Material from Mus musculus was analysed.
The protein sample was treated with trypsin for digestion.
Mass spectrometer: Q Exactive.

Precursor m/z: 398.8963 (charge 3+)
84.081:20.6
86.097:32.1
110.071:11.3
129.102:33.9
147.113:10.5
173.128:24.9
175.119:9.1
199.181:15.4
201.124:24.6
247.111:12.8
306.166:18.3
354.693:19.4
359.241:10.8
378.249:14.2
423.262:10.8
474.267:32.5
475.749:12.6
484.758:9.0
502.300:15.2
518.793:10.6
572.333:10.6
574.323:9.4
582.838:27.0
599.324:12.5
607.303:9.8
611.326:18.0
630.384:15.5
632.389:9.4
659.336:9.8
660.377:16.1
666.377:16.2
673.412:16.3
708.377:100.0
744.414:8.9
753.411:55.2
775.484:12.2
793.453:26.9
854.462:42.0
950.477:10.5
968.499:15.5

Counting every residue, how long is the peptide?
Its length is 10 residues.

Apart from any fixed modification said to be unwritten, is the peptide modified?
Nope.

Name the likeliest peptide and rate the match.
LINTSDKLYK (confidence 0.99)

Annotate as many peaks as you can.
147.113 y(1), 423.262 y(3), 666.377 y(5), 753.411 y(6), 854.462 y(7), 968.499 y(8), 484.758 y(8)++, 129.102 y(1)-H2O, 950.477 y(8)-H2O, 475.749 y(8)-H2O++, 199.181 a(2), 84.081 imm K-NH3, 86.097 imm L/I

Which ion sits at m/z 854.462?
It is y(7) at m/z 854.462: the last 7 residues (TSDKLYK), charge 1+.